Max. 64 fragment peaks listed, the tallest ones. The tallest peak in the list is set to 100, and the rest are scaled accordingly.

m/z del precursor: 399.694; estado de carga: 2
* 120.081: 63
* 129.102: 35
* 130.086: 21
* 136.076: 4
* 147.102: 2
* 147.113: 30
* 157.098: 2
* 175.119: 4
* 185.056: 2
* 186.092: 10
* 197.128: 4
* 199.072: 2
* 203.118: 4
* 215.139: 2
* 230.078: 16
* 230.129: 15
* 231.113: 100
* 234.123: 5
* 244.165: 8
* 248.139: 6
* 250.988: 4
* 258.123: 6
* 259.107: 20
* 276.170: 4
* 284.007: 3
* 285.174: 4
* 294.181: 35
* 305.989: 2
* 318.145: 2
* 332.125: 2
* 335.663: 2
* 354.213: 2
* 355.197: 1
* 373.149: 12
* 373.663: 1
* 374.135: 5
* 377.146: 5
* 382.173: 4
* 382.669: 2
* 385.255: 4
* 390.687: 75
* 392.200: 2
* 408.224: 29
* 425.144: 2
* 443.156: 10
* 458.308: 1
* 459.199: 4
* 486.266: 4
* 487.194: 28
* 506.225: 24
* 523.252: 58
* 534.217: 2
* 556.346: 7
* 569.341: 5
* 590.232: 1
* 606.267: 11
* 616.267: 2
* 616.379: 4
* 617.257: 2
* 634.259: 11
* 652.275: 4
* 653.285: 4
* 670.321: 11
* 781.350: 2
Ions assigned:
| m/z | ion |
|---|---|
| 120.081 | imm(F) |
| 129.102 | y1-18 |
| 130.086 | y1-17 |
| 147.113 | y1 |
| 230.078 | internal DN |
| 248.139 | a2 |
| 258.123 | b2-18 |
| 259.107 | b2-17 |
| 276.170 | y2-18 |
| 294.181 | y2 |
| 335.663 | y5(2+) |
| 373.149 | b3-18 |
| 374.135 | b3-17 |
| 377.146 | internal FDN |
| 390.687 | p-18(2+) |
| 408.224 | y3 |
| 487.194 | b4-18 |
| 506.225 | y4-17 |
| 523.252 | y4 |
| 634.259 | b5-18 |
| 652.275 | b5 |
| 670.321 | y5 |
Candidates:
* QFDNFK 99%
Modified residues: none; Calculated monoisotopic mass: 797.3708 Da; Intensity explained: 66%; Order not shown by the fragments: none

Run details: In terms of species, the sample is from Homo sapiens. The enzyme used for digestion was trypsin. The technique used to fragment the peptides was HCD.